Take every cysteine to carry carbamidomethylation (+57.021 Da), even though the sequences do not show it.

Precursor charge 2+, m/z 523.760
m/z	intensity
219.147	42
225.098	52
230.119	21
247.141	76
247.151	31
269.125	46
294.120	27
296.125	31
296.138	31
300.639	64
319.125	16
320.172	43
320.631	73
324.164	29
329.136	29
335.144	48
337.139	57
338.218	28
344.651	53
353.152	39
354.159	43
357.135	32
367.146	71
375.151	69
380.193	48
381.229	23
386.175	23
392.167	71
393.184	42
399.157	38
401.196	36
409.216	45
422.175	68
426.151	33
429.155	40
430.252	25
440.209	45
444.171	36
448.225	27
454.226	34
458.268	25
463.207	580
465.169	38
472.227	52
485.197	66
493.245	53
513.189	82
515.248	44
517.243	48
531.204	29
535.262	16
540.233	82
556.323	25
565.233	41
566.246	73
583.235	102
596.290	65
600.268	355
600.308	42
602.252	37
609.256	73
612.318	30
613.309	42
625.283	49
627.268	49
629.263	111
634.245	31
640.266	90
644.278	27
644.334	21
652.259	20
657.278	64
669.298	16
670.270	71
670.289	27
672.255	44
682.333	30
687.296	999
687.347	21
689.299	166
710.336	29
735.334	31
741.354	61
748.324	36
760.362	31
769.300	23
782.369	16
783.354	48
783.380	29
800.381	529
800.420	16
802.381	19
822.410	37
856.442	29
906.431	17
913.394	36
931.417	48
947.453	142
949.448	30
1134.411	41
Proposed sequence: VFLSHAGCR (confidence 0.99)
PTMs: only the fixed ones
Residues whose order the peaks leave open: C8-R9
Ions assigned:
y2: 335.14
y3: 392.17
y4: 463.21
y5: 600.27
y5^2: 300.64
y6: 687.30
y7: 800.38
y8: 947.45
b2: 247.14
y3-NH3: 375.15
y5-NH3: 583.24
y6-H2O: 669.30
y6-NH3: 670.27
y7-H2O: 782.37
y7-NH3: 783.35
a2: 219.15
precursor-NH3^2: 515.25
internal SH: 225.10
internal LSHA: 409.22
internal HAGC: 426.15

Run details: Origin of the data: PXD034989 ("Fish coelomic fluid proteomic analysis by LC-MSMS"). Protease used: trypsin. What were the spectra measured on? timsTOF Pro.